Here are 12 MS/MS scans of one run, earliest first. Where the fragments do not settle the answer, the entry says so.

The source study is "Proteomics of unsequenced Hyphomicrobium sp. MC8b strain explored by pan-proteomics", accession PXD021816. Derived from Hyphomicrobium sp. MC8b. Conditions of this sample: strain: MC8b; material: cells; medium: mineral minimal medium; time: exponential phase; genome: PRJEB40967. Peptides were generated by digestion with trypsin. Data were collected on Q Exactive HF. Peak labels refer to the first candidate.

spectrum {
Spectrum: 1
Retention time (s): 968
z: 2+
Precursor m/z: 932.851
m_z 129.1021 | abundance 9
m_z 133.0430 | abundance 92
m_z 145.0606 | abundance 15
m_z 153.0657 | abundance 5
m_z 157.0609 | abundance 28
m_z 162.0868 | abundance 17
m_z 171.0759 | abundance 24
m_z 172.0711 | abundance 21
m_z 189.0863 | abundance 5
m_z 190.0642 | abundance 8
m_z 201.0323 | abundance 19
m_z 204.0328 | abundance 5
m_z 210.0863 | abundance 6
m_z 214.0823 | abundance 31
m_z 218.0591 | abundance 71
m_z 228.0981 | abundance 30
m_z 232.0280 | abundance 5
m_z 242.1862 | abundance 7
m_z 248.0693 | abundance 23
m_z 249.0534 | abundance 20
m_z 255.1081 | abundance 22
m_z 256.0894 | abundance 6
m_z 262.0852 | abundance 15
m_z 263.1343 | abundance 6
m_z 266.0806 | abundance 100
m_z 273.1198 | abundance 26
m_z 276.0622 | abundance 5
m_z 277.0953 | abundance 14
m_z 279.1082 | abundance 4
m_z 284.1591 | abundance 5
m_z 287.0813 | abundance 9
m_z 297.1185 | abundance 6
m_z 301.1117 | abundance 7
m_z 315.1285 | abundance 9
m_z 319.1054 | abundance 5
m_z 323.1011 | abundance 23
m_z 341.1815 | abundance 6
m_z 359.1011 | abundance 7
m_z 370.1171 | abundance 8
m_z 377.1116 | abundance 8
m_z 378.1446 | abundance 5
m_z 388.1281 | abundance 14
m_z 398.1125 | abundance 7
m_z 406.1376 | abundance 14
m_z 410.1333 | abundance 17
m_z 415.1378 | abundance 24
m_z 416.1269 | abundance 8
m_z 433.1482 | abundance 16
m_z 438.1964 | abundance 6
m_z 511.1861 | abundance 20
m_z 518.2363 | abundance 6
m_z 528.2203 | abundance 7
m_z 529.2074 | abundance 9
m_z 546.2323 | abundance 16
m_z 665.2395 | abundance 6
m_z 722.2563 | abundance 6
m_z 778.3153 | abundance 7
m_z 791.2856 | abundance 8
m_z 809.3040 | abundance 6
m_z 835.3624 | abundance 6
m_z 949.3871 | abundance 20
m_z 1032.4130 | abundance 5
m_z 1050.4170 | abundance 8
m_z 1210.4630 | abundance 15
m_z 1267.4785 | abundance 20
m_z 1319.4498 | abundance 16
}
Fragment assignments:
266.0806  y2 +C(cam)S
323.1011  y3 +G
410.1333  y4 +S
511.1861  y5 +T
1319.4498  y12
172.0711  b2 +NG
273.1198  b3 +T
433.1482  b4 +C(cam)
546.2323  b5 +L
949.3871  b8 +KC(cam)D
1050.4170  b9 +T
1210.4630  b10 +C(cam)
1267.4785  b11 +G
248.0693  y2-H2O
255.1081  b3-H2O
256.0894  b3-NH3
415.1378  b4-H2O
416.1269  b4-NH3
528.2203  b5-H2O
529.2074  b5-NH3
1032.4130  b9-H2O
518.2363  a5
145.0606  GS internal
171.0759  ST-H2O internal
189.0863  ST internal
190.0642  C(cam)G-CO internal
218.0591  C(cam)G internal
242.1862  LK internal
262.0852  TC(cam) internal
276.0622  C(cam)D internal
319.1054  GTC(cam) internal
359.1011  C(cam)DT-H2O internal
377.1116  C(cam)DT internal
406.1376  TC(cam)GS internal
133.0430  imm(C(cam))
Top candidate: NGTC(cam)LKC(cam)DTC(cam)GSTSGC(cam)S - near certain
Neutral mass: 1863.687 Da

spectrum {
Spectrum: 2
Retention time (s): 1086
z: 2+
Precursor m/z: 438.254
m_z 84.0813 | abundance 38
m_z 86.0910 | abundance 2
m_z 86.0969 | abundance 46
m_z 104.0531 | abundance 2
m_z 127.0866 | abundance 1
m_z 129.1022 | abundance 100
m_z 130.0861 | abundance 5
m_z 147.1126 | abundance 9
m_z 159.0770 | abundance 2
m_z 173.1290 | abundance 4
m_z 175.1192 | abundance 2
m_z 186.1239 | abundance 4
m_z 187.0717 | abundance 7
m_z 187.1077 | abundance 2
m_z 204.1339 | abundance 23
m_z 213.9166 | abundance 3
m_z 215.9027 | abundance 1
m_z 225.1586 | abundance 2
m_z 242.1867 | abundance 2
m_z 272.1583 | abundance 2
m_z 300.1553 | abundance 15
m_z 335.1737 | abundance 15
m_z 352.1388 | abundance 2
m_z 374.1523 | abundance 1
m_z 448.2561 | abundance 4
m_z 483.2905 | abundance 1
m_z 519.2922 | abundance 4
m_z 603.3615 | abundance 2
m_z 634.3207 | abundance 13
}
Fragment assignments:
147.1126  y1 +K
204.1339  y2 +G
335.1737  y3 +M
448.2561  y4 +L
519.2922  y5 +A
634.3207  y6 +D
242.1867  b2 +LK
129.1022  y1-H2O
130.0861  y1-NH3
186.1239  y2-H2O
187.1077  y2-NH3
225.1586  b2-NH3
159.0770  DA-CO internal
187.0717  DA internal
300.1553  DAL internal
84.0813  imm(K-NH3)
86.0969  imm(L/I)
104.0531  imm(M)
Top candidate: LKDALMGK - near certain
Neutral mass: 874.493 Da

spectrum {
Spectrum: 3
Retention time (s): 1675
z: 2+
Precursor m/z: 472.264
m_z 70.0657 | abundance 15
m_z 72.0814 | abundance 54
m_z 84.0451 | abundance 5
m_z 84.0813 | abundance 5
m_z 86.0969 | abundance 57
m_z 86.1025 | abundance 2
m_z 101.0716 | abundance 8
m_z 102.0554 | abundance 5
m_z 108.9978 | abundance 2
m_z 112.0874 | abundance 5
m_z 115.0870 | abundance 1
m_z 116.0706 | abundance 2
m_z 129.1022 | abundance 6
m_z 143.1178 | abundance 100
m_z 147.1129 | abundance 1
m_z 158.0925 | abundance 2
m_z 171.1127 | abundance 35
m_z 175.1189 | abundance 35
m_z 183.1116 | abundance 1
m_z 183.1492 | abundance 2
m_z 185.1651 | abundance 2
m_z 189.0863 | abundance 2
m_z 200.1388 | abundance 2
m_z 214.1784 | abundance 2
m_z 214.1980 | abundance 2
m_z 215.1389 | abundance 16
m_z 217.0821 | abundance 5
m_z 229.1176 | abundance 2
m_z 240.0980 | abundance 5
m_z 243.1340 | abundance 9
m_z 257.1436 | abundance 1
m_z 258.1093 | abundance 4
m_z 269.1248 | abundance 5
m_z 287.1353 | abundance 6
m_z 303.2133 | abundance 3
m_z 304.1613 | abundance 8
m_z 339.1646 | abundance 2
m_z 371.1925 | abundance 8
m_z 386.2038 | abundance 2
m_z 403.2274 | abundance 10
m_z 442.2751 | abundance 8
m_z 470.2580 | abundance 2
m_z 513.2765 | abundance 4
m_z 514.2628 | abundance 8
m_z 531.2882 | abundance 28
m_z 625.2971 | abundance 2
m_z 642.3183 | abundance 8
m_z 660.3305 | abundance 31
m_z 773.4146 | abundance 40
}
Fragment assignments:
175.1189  y1 +R
304.1613  y2 +E
403.2274  y3 +V
531.2882  y4 +Q
660.3305  y5 +E
773.4146  y6 +L
171.1127  b2 +AV
158.0925  y1-NH3
287.1353  y2-NH3
386.2038  y3-NH3
513.2765  y4-H2O
514.2628  y4-NH3
257.1436  y4-H2O^2+
642.3183  y5-H2O
143.1178  a2
215.1389  LE-CO internal
229.1176  VE internal
240.0980  EQ-H2O internal
243.1340  LE internal
258.1093  EQ internal
371.1925  LEQ internal
470.2580  VLEQ internal
72.0814  imm(V)
84.0451  imm(E-H2O)
86.0969  imm(L/I)
101.0716  imm(Q)
102.0554  imm(E)
112.0874  imm(R-NH3)
Top candidate: AVLEQVER - very likely
Protein: Helicase HerA-like C-terminal domain-containing protein (HYPDE_36353, N0B9M9)
Protein positions: 382-389
Neutral mass: 942.513 Da

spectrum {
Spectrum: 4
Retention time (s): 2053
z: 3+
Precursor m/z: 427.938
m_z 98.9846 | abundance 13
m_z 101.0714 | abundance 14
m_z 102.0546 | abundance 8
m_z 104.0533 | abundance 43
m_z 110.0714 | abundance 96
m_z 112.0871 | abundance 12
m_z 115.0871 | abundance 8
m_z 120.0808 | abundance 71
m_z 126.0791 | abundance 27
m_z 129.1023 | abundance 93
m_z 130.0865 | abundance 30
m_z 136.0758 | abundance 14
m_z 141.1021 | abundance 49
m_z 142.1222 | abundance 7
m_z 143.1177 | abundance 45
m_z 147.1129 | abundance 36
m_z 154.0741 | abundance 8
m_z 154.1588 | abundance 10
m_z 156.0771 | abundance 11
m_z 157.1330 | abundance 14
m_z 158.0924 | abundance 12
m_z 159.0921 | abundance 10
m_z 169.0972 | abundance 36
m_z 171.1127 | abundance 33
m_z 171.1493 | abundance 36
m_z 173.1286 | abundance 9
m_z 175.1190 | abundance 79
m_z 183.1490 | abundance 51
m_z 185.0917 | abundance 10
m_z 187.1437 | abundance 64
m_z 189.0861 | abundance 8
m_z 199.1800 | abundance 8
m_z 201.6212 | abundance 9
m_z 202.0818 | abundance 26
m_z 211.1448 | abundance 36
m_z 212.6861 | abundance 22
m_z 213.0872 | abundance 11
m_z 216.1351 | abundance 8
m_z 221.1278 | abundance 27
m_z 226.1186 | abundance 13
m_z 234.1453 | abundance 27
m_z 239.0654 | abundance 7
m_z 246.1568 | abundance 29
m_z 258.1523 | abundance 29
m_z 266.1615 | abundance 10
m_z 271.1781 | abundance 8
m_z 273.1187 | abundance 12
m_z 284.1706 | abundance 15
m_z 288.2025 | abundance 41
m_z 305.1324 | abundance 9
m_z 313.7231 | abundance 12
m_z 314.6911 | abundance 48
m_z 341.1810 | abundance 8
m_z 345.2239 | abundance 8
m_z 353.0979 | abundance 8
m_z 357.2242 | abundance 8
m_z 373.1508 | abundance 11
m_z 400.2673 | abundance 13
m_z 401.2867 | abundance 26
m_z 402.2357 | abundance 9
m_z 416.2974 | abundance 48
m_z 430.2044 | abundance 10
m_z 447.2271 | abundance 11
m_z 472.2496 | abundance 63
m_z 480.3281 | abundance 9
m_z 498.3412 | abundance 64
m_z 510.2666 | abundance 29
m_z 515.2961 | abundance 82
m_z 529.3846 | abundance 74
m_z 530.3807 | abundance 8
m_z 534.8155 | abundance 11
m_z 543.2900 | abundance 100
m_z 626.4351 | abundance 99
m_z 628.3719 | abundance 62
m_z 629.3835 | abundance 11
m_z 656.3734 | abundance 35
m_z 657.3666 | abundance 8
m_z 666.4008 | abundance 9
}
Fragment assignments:
147.1129  y1 +K
416.2974  y3 +LR
529.3846  y4 +L
626.4351  y5 +P
313.7231  y5^2+
357.2242  b3 +LSR
472.2496  b4 +D
543.2900  b5 +A
656.3734  b6 +L
129.1023  y1-H2O
130.0865  y1-NH3
173.1286  a2
515.2961  a5
430.2044  SRDA internal
480.3281  PLLR internal
112.0871  imm(R-NH3)
Top candidate: LSRDALPLLRK - very likely
Protein: Short-chain dehydrogenase/reductase SDR (HYPDE_31058, N0BBI3)
Protein positions: 121-131
Neutral mass: 1280.792 Da

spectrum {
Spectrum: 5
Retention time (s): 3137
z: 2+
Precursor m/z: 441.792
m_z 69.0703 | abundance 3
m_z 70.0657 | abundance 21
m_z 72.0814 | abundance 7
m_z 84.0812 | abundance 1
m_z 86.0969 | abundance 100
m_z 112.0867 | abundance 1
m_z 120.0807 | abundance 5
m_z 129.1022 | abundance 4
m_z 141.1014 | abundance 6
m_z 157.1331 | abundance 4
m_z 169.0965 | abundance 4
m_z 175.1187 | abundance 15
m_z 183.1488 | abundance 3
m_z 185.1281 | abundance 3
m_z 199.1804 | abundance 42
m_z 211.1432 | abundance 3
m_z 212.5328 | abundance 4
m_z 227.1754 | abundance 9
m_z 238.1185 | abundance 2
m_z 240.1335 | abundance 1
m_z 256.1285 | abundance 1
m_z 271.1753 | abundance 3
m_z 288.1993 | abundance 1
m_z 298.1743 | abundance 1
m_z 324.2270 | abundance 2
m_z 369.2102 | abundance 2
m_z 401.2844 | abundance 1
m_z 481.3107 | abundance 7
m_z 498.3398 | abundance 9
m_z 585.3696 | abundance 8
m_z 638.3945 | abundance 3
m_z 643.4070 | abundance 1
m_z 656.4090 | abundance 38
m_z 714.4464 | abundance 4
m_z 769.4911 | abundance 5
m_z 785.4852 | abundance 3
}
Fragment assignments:
175.1187  y1 +R
288.1993  y2 +L
401.2844  y3 +I
498.3398  y4 +P
585.3696  y5 +S
656.4090  y6 +A
769.4911  y7 +I
227.1754  b2 +II
271.1753  y2-NH3
481.3107  y4-NH3
638.3945  y6-H2O
199.1804  a2
157.1331  IA-CO internal
183.1488  PI-CO internal
185.1281  IA internal
211.1432  PI internal
238.1185  ASP-H2O internal
256.1285  ASP internal
298.1743  SPI internal
324.2270  PIL internal
369.2102  IASP internal
70.0657  imm(P)
86.0969  imm(L/I)
112.0867  imm(R-NH3)
Top candidate: IIASPILR - near certain
Protein: ATP-binding cassette, subfamily F, member 3 (SAMN04488557_2837, A0A1I7NQE1)
Protein positions: 305-312
Neutral mass: 881.569 Da

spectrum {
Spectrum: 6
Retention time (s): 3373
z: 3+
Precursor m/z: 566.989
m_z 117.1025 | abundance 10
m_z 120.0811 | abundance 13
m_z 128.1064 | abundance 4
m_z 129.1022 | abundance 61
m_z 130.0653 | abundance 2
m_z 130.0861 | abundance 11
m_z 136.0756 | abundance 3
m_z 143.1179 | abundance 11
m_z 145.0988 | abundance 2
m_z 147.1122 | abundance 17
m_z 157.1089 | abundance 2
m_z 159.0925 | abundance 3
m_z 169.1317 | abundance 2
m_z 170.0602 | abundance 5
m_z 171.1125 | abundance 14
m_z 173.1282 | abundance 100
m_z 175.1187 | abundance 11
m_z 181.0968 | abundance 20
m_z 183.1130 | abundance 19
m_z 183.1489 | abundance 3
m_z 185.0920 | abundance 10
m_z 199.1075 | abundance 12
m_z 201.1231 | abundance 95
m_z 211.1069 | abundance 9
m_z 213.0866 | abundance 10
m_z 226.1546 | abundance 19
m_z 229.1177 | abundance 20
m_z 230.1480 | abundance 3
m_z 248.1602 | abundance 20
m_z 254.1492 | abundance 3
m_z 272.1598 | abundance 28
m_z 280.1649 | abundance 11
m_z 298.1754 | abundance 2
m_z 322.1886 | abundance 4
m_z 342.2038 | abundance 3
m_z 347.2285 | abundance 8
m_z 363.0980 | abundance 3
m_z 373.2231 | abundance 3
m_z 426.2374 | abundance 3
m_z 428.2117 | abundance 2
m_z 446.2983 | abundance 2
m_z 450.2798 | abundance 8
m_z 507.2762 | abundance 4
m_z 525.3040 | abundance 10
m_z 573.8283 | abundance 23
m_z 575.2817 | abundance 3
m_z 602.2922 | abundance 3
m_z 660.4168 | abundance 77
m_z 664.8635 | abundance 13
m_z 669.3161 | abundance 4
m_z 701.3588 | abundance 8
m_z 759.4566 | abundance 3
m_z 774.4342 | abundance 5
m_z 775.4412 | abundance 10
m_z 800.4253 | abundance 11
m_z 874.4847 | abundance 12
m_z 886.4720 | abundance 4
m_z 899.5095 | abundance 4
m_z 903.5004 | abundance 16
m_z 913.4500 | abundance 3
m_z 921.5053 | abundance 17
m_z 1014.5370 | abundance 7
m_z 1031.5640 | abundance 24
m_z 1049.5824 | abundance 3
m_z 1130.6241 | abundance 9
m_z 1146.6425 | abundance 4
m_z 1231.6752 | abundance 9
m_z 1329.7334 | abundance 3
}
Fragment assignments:
175.1187  y1 +R
322.1886  y2 +F
450.2798  y3 +K
660.4168  y5 +PL
775.4412  y6 +D
903.5004  y7 +Q
1031.5640  y8 +Q
1130.6241  y9 +V
157.1089  y1-H2O
886.4720  y7-NH3
1014.5370  y8-NH3
507.2762  y8-H2O^2+
1231.6752  b12-H2O
120.0811  imm(F)
Top candidate: VVSVPSVQQDPLKFR - near certain
Protein: Acetyl-coenzyme A carboxylase carboxyl transferase subunit beta (accD, N0B6F9)
Protein positions: 95-109
Neutral mass: 1697.945 Da

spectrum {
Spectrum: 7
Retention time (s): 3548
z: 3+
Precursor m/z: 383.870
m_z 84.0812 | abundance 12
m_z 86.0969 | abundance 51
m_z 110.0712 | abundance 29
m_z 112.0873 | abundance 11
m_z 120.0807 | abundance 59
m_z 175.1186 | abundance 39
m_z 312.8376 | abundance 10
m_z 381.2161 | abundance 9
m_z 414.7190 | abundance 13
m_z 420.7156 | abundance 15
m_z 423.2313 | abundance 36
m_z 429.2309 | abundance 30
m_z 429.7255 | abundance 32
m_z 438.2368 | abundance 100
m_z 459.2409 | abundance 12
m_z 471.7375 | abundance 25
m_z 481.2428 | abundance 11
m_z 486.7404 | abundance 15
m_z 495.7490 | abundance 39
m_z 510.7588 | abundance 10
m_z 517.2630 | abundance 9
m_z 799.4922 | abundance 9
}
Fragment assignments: -
Top candidate: unidentified
Neutral mass: 1148.588 Da

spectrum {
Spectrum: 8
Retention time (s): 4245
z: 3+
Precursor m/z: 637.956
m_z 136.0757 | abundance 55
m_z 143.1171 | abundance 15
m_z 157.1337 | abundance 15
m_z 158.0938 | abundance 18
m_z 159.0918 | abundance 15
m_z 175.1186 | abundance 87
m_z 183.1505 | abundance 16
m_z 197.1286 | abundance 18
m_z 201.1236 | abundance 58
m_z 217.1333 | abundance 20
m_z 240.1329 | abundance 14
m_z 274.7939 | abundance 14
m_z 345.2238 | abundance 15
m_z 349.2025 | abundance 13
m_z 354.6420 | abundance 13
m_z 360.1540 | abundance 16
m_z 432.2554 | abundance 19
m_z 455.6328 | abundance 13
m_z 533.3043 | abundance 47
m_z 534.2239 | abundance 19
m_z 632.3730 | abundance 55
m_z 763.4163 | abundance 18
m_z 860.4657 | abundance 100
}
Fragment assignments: -
Top candidate: unassigned
Neutral mass: 1910.846 Da

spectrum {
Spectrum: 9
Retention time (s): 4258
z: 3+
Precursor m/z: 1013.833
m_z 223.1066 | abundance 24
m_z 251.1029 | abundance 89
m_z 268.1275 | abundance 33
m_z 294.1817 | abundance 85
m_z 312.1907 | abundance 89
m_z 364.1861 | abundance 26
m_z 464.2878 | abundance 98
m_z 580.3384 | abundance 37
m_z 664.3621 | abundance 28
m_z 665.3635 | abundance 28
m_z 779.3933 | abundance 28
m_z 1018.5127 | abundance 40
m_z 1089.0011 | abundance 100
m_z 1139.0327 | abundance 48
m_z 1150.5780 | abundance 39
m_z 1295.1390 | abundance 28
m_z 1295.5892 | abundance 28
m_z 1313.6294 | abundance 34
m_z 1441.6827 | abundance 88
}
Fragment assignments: -
Top candidate: unidentified
Neutral mass: 3038.477 Da
Several fragments fit a peptide of similar m/z: SLYSPTLVTFEDDKGAYDQKDAEGFIK, 3+, precursor 1013.16. Ions: b3 364.1861, y4 464.2878, y6 664.3621, y7 779.3933, y10 1150.5780, y11 1313.6294

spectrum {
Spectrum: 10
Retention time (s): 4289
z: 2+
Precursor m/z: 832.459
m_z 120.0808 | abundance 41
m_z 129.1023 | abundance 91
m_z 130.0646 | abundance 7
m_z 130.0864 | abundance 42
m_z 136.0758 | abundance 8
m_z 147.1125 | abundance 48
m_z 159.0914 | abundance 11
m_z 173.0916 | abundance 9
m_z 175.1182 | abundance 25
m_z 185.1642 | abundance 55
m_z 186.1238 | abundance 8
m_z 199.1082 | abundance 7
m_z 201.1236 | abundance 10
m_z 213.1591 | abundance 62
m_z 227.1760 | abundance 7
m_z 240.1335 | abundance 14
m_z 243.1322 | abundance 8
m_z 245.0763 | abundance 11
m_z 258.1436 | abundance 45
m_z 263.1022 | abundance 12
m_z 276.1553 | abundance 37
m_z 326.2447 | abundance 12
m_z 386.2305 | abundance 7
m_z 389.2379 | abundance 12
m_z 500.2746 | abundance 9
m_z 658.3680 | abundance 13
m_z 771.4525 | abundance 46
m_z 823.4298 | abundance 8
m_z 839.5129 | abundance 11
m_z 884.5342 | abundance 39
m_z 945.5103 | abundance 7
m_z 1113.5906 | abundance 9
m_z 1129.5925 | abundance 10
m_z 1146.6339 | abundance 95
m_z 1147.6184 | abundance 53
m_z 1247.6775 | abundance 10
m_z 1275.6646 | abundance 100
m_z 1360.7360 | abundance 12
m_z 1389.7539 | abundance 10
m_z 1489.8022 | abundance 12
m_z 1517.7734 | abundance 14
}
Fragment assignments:
147.1125  y1 +K
276.1553  y2 +E
389.2379  y3 +I
1247.6775  y10
658.3680  b5
771.4525  b6 +I
386.2305  b6^2+
884.5342  b7 +L
1146.6339  b9 +FD
1275.6646  b10 +E
1517.7734  b12 +IE
129.1023  y1-H2O
130.0864  y1-NH3
258.1436  y2-H2O
500.2746  y4-H2O
1489.8022  y12-H2O
1129.5925  b9-NH3
227.1760  II internal
243.1322  EI internal
245.0763  DE internal
263.1022  FD internal
120.0808  imm(F)
136.0758  imm(Y)
Top candidate: RPYQIILFDEIEK - near certain
Protein: Chaperone protein ClpB (clpB, A0A1I7NUB9)
Protein positions: 669-681
Neutral mass: 1662.903 Da

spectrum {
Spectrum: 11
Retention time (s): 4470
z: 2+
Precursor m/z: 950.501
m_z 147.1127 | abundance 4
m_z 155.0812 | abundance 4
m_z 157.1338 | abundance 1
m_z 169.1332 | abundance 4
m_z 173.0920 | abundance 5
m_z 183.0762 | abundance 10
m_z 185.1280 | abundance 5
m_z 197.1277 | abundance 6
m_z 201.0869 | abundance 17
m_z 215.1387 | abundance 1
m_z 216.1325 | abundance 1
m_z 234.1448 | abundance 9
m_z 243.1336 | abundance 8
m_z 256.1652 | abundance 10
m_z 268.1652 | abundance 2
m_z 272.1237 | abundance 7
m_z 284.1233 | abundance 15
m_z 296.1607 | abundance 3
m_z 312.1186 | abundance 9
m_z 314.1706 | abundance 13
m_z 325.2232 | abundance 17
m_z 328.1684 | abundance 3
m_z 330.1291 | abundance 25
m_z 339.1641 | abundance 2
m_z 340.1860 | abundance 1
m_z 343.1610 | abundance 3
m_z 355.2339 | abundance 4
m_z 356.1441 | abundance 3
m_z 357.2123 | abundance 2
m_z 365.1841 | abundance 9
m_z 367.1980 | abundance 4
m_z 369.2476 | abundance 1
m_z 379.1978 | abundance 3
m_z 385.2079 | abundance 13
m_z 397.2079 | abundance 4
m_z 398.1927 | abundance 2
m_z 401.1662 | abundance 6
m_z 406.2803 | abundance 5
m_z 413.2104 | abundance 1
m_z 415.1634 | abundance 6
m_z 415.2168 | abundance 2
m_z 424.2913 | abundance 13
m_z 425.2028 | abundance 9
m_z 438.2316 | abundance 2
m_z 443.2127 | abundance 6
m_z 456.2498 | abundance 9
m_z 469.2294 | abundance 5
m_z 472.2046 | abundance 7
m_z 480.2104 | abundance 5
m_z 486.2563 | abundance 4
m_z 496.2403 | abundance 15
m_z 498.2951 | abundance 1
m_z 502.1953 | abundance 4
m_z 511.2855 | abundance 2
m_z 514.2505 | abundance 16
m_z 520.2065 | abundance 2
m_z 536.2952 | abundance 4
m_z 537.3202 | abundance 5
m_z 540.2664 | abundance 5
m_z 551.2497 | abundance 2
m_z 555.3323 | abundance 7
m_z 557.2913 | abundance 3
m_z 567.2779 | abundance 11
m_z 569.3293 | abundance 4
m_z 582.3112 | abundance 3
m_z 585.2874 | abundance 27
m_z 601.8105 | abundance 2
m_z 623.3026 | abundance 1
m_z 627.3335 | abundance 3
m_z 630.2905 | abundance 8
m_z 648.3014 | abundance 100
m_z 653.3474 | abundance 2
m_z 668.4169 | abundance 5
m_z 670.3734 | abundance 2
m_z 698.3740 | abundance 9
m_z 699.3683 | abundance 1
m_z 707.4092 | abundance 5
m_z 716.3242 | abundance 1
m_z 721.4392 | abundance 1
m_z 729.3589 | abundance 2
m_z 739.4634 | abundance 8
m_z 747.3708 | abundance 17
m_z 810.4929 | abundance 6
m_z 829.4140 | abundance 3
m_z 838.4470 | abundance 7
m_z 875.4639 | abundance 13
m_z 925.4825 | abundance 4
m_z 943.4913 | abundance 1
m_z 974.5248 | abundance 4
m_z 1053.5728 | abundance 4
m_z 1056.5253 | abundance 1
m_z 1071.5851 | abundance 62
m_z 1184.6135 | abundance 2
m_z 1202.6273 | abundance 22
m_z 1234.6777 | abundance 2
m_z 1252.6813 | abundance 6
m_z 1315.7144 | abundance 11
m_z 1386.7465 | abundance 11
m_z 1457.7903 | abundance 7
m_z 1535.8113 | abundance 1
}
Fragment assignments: -
Top candidate: none found
Neutral mass: 1898.987 Da

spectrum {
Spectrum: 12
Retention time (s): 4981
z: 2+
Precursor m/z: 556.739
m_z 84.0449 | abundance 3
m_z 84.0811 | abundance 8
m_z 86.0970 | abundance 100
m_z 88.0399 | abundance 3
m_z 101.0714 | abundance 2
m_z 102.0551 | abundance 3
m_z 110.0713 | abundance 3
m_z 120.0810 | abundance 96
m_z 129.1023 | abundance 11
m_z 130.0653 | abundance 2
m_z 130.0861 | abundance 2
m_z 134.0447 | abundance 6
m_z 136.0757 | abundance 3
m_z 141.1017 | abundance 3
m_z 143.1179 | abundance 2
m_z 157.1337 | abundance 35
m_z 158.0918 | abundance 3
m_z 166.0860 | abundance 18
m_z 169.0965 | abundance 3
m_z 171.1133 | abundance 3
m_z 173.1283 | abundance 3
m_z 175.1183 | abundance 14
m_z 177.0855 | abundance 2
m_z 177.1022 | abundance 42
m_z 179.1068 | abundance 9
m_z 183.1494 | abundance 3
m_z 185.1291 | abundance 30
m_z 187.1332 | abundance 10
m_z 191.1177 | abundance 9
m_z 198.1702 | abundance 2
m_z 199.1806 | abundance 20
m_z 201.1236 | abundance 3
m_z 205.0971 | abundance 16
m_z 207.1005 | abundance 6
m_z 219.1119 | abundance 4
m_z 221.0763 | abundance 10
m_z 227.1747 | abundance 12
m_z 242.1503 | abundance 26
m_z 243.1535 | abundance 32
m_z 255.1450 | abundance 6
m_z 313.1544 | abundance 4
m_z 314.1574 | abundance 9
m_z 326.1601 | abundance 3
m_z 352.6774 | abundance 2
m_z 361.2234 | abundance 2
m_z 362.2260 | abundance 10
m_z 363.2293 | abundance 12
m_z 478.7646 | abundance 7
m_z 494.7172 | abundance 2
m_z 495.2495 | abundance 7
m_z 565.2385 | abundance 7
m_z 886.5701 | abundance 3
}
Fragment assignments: -
Top candidate: no confident match
Neutral mass: 1111.463 Da